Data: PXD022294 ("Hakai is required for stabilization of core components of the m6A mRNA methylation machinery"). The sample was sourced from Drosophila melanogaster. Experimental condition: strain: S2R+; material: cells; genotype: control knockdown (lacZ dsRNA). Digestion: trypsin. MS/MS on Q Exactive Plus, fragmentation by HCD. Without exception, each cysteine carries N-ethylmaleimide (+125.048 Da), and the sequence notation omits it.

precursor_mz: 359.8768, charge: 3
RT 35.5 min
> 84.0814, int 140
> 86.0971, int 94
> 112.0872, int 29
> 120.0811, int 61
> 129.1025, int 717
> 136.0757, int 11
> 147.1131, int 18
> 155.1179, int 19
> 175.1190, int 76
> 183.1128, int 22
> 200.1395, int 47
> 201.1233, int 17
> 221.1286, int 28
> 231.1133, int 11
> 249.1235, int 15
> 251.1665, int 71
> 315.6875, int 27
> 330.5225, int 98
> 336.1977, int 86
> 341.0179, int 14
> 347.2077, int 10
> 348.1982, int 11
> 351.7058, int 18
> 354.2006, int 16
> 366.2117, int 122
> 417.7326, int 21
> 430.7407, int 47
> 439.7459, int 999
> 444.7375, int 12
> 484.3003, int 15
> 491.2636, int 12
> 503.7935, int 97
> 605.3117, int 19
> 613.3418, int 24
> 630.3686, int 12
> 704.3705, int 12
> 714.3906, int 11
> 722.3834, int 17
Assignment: AKFTEGIRR (prob. 99%)
Modified residues: none
Formula: C47H80N16O13
Mass error: -0.5 ppm
Share of listed intensity explained: 67%
Backbone bonds with an ion: 6 of 8
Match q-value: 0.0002
From protein: TEP1-F (Tep4, M9PDR0)
Protein positions: 415-423
Precursor neutral mass: 1076.609 Da
Order not fixed by the main ion series: G6-R8
Fragment annotation:
> 84.0814, int 140 (imm K-NH3)
> 86.0971, int 94 (imm L/I)
> 112.0872, int 29 (imm R-NH3)
> 120.0811, int 61 (imm F)
> 129.1025, int 717 (?)
> 136.0757, int 11 (?)
> 147.1131, int 18 (?)
> 155.1179, int 19 (?)
> 175.1190, int 76 (y1)
> 183.1128, int 22 (b2-NH3)
> 200.1395, int 47 (b2)
> 201.1233, int 17 (?)
> 221.1286, int 28 (FT-CO internal)
> 231.1133, int 11 (FT-H2O internal)
> 249.1235, int 15 (FT internal)
> 251.1665, int 71 (y4^2)
> 315.6875, int 27 (y5^2)
> 330.5225, int 98 (?)
> 336.1977, int 86 (y8^3)
> 341.0179, int 14 (?)
> 347.2077, int 10 (b3)
> 348.1982, int 11 (?)
> 351.7058, int 18 (?)
> 354.2006, int 16 (precursor-NH3^3)
> 366.2117, int 122 (y6^2)
> 417.7326, int 21 (?)
> 430.7407, int 47 (y7-H2O^2)
> 439.7459, int 999 (y7^2)
> 444.7375, int 12 (?)
> 484.3003, int 15 (y4-NH3)
> 491.2636, int 12 (?)
> 503.7935, int 97 (y8^2)
> 605.3117, int 19 (?)
> 613.3418, int 24 (y5-NH3)
> 630.3686, int 12 (y5)
> 704.3705, int 12 (?)
> 714.3906, int 11 (y6-NH3)
> 722.3834, int 17 (?)